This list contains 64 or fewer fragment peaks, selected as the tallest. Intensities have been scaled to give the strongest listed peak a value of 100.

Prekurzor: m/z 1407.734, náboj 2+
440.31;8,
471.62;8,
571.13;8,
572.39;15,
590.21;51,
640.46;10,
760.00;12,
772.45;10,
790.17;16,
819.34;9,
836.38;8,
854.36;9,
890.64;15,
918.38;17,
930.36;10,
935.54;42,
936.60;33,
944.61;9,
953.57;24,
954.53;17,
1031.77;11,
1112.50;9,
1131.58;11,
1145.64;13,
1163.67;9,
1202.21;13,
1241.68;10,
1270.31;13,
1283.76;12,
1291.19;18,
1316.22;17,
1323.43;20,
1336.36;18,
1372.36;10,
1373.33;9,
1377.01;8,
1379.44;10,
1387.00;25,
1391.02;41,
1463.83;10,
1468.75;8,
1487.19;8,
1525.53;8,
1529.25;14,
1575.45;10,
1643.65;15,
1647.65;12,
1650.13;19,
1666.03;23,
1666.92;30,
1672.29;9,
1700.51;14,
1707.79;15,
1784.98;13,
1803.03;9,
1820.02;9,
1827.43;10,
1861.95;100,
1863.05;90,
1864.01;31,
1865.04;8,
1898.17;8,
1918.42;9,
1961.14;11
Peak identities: no assignments
Ranked matches: no peptide assigned

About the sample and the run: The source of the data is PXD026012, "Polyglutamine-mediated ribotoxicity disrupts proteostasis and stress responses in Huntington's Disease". The study's record names Homo sapiens and Mus musculus. Sample conditions: method: CID, ion trap MS/MS peak list (MaxQuant). Peptides were generated by digestion with trypsin. Expect fragment mass errors of up to 0.5 m/z.